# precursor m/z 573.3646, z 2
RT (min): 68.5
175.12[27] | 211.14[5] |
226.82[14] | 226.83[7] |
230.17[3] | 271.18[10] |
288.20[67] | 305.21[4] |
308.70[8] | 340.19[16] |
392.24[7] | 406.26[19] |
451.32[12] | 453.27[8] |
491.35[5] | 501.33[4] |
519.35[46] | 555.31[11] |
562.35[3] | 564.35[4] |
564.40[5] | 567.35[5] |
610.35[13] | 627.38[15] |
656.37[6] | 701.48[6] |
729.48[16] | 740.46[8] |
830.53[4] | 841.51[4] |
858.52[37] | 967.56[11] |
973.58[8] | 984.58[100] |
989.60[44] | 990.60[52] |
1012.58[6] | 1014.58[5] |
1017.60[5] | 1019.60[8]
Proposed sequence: [TMTpro]-TLPLEIR
How sure: likely
Other candidates: [TMTpro]-TIPLEIR (unlikely)
I/L variants: identical fragment masses.
Observed mass: 1144.715 Da
Peak labels for the leading candidate: 288.20 is y2, 519.35 is b2, 858.52 is b5, 175.12 is y1, 406.26 is b1, 340.19 is internal-PLE, 729.48 is b4, 627.38 is y5, 610.35 is y5-NH3, 271.18 is y2-NH3, 740.46 is y6, 453.27 is internal-LPLE, 701.48 is a4, 211.14 is internal-LP, 491.35 is a2, 305.21 is intact tag, 830.53 is a5, 501.33 is b2-H2O, 564.35 is p-H2O 2+

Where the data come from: Sample species: Bdellovibrio bacteriovorus HD100. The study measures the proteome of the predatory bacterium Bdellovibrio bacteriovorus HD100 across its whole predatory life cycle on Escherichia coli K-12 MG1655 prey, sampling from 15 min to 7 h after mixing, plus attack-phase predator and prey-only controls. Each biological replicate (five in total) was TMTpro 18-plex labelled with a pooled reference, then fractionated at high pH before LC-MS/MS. Conditions of this sample: strain: HD100 and K-12 MG1655; material: cell pellet; genotype: wild type; medium: Ca/HEPES buffer. Cleaved with trypsin. The peptides were measured on Orbitrap Fusion Lumos.